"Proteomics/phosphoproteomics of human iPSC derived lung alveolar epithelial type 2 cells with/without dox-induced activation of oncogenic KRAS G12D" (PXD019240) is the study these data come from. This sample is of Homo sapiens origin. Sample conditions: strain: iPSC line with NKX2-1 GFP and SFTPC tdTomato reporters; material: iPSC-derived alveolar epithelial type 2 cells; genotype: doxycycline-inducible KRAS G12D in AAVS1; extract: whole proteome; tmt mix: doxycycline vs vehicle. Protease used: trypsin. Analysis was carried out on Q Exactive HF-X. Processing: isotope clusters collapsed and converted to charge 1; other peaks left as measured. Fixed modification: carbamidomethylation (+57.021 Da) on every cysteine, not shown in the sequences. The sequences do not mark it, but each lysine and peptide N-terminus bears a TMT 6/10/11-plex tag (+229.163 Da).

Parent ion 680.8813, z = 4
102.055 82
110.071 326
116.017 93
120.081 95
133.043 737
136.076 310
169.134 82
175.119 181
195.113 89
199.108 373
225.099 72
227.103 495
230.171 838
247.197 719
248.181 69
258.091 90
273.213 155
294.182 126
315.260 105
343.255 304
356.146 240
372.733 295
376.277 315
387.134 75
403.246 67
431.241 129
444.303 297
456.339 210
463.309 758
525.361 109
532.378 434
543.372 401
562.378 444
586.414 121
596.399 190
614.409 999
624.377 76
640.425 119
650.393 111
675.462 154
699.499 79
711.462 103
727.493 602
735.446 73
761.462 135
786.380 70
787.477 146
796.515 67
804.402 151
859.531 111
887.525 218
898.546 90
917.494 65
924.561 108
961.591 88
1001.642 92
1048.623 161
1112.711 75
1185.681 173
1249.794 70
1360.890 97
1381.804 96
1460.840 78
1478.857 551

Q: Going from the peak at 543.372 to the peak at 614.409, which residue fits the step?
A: Spacing 71.037 -> alanine (A), residue mass 71.037.

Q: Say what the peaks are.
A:
imm E	102.055
imm H	110.071
imm C(cam)	133.043
internal PP	195.113
internal PE-CO	199.108
internal HS	225.099
internal PE	227.103
whole tag	230.171
internal CP	258.091
internal PPV	294.182
a(1)	315.260
b(1)	343.255
internal PEE	356.146
y(1)	376.277
internal CPE	387.134
internal PPVH	431.241
b(2)	456.339
y(2)	463.309
b(3)-H2O	525.361
b(3)	543.372
y(3)	562.378
a(4)	586.414
b(4)-H2O	596.399
b(4)	614.409
y(4)	675.462
a(5)	699.499
b(5)	727.493
a(6)	859.531
b(6)	887.525
y(15)++	917.494
y(7)	961.591
y(8)	1048.623
y(9)	1185.681
y(11)	1381.804
y(12)-H2O	1460.840
y(12)	1478.857

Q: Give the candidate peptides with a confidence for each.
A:
* LLSALCPEEPPVHSSAQIVSK, probability 0.99

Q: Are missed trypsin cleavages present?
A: Zero missed sites.

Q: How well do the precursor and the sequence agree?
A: -0.9 ppm, based on a calculated m/z of 680.8819.

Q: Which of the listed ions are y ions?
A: y1, y2, y3, y4, y7, y8, y9, y11, y12 and y15.

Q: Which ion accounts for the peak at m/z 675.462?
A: What appears at m/z 675.462 is y(4), namely the last 4 residues (IVSK), charge 1+.